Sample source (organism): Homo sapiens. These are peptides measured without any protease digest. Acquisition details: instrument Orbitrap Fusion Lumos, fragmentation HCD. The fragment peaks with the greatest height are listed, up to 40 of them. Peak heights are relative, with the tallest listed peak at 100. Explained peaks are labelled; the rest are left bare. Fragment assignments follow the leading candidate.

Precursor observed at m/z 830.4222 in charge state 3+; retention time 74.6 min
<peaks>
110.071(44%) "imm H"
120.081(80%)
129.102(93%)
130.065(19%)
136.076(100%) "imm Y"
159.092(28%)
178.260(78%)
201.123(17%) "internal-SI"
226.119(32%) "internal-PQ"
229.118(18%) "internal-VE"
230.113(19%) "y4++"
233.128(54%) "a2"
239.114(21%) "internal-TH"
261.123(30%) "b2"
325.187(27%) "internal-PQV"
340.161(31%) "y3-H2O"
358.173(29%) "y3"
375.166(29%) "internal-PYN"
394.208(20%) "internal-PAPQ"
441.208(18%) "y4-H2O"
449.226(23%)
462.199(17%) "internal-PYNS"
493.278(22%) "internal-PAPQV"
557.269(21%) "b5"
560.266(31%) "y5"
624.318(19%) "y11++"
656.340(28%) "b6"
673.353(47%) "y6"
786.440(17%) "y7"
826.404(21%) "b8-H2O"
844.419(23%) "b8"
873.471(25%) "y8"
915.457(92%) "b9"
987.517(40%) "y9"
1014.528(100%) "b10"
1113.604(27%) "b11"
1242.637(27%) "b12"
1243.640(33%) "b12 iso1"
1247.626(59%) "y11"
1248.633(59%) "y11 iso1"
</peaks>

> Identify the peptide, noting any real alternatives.
YPAPQVSTAVVEPYNSILTTHTT, high, 99%

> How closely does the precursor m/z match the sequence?
-1.5 ppm, based on a calculated m/z of 830.4235.

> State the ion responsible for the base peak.
m/z 1014.528 is b10: the first 10 residues (YPAPQVSTAV), charge 1+.